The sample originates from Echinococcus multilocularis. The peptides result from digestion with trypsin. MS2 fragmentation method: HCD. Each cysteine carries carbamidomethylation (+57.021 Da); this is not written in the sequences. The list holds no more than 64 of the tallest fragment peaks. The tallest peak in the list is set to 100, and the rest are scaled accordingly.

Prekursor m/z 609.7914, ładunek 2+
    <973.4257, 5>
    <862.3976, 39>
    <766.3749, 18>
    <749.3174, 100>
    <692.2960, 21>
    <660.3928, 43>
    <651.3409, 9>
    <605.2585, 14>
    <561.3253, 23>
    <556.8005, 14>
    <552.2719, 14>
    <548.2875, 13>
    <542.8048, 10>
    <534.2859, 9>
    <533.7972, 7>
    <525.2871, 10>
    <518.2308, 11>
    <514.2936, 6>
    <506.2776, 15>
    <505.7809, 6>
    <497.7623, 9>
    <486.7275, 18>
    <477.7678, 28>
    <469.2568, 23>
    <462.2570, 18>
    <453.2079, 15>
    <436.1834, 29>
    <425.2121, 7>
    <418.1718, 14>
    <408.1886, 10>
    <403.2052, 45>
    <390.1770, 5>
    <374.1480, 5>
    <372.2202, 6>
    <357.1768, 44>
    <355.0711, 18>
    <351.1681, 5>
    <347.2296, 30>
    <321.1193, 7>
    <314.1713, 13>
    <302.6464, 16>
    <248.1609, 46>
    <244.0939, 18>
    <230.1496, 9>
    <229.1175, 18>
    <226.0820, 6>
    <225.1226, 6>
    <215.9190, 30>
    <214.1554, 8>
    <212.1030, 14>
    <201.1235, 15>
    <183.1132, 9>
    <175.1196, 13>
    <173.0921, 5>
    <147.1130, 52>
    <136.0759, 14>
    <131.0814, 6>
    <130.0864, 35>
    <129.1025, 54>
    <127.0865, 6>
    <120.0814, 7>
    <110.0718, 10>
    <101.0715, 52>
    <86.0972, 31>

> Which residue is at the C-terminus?
R, that is, arginine.

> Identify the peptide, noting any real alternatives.
* LDQLGSSDGGNR, 99%

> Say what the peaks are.
86.10 → imm L/I
101.07 → imm Q
175.12 → y1
201.12 → a2
229.12 → b2
357.18 → b3
403.21 → y4
486.73 → y10-H2O^2
518.23 → y5
605.26 → y6
692.30 → y7
749.32 → y8
862.40 → y9
973.43 → y10-NH3

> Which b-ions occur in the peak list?
b2 and b3.

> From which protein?
BTB:POZ domain containing protein (EmuJ_000201500, A0A087W0V9), residues 373 to 384.

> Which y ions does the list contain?
y1, y4, y5, y6, y7, y8 and y9.